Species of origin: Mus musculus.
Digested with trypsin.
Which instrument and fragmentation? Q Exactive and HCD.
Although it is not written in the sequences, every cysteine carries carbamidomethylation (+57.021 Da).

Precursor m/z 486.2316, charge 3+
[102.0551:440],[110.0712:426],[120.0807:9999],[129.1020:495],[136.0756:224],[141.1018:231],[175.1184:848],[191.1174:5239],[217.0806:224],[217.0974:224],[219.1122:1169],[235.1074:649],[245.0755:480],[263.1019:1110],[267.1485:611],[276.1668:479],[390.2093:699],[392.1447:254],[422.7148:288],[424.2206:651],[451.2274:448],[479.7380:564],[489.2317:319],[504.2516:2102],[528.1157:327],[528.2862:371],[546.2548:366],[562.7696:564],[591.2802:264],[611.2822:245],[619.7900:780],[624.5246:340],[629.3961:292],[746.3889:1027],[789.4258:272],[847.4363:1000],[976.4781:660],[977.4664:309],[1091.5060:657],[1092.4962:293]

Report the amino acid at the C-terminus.
It is arginine (R).

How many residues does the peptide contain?
Number of residues: 11.

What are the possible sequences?
AFFDETK[GG]NNTR (prob. 99%)

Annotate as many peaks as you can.
120.08 = F immonium, 191.12 = a2, 504.25 = y4, 219.11 = b2, 263.10 = internal-FD, 746.39 = y5, 847.44 = y6, 175.12 = y1, 619.79 = y9^2, 390.21 = y3, 976.48 = y7, 1091.51 = y8, 424.22 = y6^2, 235.11 = internal-FD-CO, 479.74 = y7-H2O^2, 245.08 = internal-DE, 276.17 = y2, 102.06 = E immonium, 546.25 = y8^2, 392.14 = internal-FDE, 611.28 = y9-NH3^2, 217.08 = internal-DE-CO

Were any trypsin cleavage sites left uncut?
No site was missed.

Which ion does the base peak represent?
The peak at m/z 120.0807 is F immonium: the immonium ion of phenylalanine.

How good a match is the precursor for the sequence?
The expected m/z is 486.2320, making the error -0.9 ppm.

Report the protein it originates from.
Integrin alpha-M (Itgam, P05555), residues 689 to 699 (not unique: other genes encoding it, 8).